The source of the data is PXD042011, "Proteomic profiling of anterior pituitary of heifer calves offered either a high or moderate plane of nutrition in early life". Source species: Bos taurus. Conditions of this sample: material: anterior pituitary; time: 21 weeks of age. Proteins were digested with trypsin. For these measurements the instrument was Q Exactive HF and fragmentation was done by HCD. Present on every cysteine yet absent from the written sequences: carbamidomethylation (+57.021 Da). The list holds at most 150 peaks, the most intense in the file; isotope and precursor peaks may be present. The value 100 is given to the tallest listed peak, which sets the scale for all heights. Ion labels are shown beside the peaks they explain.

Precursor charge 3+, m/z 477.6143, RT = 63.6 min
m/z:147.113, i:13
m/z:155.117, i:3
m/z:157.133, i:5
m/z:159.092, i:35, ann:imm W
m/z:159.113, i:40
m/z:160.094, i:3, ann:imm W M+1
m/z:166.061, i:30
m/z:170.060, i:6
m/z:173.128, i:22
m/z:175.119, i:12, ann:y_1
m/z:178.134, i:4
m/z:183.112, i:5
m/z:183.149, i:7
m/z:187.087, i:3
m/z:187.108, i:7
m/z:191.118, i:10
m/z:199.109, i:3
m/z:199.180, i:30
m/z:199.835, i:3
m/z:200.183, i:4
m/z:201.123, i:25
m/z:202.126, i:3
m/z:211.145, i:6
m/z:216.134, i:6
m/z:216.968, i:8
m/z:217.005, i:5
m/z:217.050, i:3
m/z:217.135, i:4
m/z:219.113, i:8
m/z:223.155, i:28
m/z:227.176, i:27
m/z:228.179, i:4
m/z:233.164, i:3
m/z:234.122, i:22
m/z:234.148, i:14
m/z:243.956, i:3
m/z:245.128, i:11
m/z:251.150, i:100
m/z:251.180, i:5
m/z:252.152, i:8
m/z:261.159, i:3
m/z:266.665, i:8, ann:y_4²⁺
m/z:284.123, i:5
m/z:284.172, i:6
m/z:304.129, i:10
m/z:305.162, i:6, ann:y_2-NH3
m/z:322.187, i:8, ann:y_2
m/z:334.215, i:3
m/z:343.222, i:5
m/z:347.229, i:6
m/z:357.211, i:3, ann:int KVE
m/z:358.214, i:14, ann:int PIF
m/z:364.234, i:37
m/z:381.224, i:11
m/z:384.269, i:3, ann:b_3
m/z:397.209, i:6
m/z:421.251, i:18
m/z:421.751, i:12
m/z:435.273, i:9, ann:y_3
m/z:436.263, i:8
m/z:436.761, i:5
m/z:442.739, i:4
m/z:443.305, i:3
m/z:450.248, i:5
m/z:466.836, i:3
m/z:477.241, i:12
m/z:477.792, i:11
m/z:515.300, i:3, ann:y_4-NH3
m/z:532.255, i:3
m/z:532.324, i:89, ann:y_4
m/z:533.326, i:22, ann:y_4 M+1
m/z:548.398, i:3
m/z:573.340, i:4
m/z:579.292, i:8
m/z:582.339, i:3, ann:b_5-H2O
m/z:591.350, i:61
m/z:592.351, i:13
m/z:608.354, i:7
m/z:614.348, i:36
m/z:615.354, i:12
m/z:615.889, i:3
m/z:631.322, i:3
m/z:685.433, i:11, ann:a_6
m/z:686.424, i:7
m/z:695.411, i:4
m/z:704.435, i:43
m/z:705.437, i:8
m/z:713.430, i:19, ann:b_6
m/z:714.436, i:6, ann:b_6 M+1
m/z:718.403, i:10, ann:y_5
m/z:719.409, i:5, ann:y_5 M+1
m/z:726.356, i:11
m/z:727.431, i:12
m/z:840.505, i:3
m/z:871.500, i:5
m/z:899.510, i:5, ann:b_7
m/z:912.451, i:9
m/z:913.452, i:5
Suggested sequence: RKVESLWPIFR - almost certain, 99%
Modified residues: none | Formula: C68H107N19O15 | Intensity explained: 23% | Protein: Protein BUD31 homolog (BUD31, Q2NKU3) | Precursor neutral mass: 1429.821 Da | Residues the ladder does not order: R1-V3, E4-L6